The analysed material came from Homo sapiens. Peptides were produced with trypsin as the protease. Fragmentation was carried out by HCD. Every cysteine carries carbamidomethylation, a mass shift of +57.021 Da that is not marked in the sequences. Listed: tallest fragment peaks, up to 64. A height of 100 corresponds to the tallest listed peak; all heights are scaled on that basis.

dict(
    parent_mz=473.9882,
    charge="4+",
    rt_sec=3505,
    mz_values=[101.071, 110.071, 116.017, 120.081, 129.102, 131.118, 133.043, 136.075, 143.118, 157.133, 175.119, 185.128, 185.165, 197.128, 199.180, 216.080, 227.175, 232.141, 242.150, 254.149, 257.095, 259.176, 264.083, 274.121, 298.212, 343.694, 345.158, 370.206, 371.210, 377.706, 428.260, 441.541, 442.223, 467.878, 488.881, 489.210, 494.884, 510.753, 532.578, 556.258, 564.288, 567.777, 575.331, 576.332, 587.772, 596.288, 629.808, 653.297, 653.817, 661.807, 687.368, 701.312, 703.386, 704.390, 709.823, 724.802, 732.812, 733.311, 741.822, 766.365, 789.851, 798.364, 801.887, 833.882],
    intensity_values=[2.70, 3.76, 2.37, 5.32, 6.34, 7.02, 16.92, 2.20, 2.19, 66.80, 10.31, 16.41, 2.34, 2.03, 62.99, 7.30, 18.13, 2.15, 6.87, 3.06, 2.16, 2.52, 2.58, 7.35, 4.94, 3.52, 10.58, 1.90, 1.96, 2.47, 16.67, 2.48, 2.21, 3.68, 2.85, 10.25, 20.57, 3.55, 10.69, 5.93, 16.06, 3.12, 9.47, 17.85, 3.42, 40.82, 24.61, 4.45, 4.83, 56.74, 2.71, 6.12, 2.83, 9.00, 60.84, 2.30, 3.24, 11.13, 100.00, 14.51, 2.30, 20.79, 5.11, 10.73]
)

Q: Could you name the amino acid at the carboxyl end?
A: Arginine [R].

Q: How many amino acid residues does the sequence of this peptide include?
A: Residues: 15.

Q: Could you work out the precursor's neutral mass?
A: Using (m/z − 1.00728) × 4, the mass is 1891.924 Da.

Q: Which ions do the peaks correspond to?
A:
175.119 y1+ +R
377.706 y5++
442.223 y6++ +E
510.753 y7++ +H
567.777 y8++ +N
596.288 y9++ +G
661.807 y10++ +M
441.541 y10+++
741.822 y11++ +C
494.884 y11+++
798.364 y12++ +L
532.578 y12+++
833.882 y13++ +A
556.258 y13+++
227.175 b2+ +IL
298.212 b3+ +A
564.288 y9-CH4SO++
587.772 y9-NH3++
629.808 y10-CH4SO++
653.297 y10-NH3++
709.823 y11-CH4SO++
732.812 y11-H2O++
733.311 y11-NH3++
766.365 y12-CH4SO++
789.851 y12-NH3++
801.887 y13-CH4SO++
199.180 a2+
157.133 int. LA-CO
185.128 int. LA
274.121 int. LC
345.158 int. ALC
110.071 Imm-H
133.043 Imm-C(cam)
136.075 Imm-Y

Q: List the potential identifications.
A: ILALCMGNHELYM[Oxidation]RR, very high

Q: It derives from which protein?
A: Moesin (MSN, P26038), residues 280 to 294; the same sequence is also encoded elsewhere (other genes: 1).

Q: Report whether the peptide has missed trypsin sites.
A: n = 1; after R14.

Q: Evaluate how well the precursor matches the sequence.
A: Calculation gives m/z 473.9878, hence an error of +0.9 ppm.